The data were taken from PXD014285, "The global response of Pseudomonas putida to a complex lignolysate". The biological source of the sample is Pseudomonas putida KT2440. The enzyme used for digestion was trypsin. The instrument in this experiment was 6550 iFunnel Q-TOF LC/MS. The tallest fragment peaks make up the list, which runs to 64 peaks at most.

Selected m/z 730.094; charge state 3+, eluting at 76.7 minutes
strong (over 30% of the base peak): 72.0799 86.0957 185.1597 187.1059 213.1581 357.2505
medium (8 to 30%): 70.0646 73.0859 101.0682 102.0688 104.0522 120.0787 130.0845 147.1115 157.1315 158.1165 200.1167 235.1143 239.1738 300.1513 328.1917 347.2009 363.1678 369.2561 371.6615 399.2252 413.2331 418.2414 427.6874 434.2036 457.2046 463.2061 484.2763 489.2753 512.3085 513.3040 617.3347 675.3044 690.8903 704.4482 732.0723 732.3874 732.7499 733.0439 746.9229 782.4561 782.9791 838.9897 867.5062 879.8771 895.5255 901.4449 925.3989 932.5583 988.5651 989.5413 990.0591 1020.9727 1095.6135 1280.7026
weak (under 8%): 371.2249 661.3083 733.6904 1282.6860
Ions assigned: 72.08 imm. V, 86.10 imm. L/I, 213.16 b(2)+, 357.25 y(3)+, 399.23 b(4)+, 988.57 y(18)++, 867.51 y(7)+, 838.99 y(15)++, 746.92 y(13)++, 328.19 b(3)+, 782.46 y(14)++, 895.53 y(16)++, 1280.70 y(11)+, 70.06 imm. P, 147.11 y(1)+, 704.45 y(6)+, 512.31 b(5)+, 130.08 y(1)-NH3+, 1095.61 y(9)+
Shortlist:
1) VIDALIALVNAEVYPHIPLK: 99%
PTMs: none
Calculated mass: 2187.2667 Da
Share of listed intensity explained: 40%
Bond coverage: 12 of 19
Protein match: Histidine ammonia-lyase (hutH, Q88CZ7)
Position in protein: 119-138
Neutral mass: 2187.260 Da
Residues whose order the peaks leave open: V1-I2, L8-V9, N10-A11, E12-V13, P15-I17, P18-L19